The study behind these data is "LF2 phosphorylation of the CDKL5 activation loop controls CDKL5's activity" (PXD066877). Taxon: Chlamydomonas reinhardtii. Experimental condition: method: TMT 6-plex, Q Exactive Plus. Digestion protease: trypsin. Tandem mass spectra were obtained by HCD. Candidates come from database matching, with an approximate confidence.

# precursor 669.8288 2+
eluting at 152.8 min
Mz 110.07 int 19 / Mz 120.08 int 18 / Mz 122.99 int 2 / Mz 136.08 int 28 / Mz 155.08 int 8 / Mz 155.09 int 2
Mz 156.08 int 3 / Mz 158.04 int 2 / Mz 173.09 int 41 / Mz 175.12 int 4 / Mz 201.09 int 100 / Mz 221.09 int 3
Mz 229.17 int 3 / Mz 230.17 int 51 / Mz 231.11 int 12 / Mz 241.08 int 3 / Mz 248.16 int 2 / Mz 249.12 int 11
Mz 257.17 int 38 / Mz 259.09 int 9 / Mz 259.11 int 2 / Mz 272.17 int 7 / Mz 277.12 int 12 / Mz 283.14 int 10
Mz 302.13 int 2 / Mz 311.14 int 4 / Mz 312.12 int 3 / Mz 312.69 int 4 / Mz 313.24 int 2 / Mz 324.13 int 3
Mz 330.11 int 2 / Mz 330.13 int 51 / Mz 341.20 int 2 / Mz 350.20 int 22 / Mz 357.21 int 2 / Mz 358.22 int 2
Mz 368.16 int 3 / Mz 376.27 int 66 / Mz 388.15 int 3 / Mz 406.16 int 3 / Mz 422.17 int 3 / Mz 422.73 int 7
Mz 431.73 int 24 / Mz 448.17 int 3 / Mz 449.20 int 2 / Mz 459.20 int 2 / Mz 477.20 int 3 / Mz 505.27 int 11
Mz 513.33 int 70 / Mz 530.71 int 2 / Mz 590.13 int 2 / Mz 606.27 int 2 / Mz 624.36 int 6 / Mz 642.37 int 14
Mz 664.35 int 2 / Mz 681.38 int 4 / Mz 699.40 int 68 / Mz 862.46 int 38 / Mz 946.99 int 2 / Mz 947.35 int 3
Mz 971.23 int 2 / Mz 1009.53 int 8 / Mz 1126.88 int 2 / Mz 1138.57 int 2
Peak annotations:
  201.09 b(2)
  513.33 y(2)
  699.40 y(4)
  376.27 y(1)
  230.17 tag ion
  330.13 b(3)
  173.09 a(2)
  862.46 y(5)
  136.08 immonium Y
  431.73 y(5)++
  350.20 y(4)++
  110.07 immonium H
  120.08 immonium F
  642.37 y(3)
  277.12 int EF
  505.27 y(6)++
  249.12 int EF-CO
  283.14 int FY-CO
  259.09 int EE
  1009.53 y(6)
  422.73 y(5)-H2O++
  624.36 y(3)-H2O
  311.14 int FY
  681.38 y(4)-H2O
  388.15 int EEF-H2O
  241.08 int EE-H2O
  324.13 int GEH
  368.16 int FYG
  312.12 b(3)-H2O
  406.16 int EEF
  221.09 int YG
  477.20 b(4)
  1138.57 y(7)
  341.20 y(4)-H2O++
  302.13 a(3)
  259.11 int EF-H2O
  449.20 a(4)
Candidate sequences:
1. AEEFYGEHK[+229.1629] 0.99
Mods: a TMT 6/10/11-plex tag on K9 | Theoretical neutral mass: 1337.6455 Da | Precursor error: -1.8 ppm | Explained intensity: 86% | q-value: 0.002 | Taxon: Chlamydomonas reinhardtii | Measured neutral mass: 1337.643 Da | Stretches of unproven order: A1-E2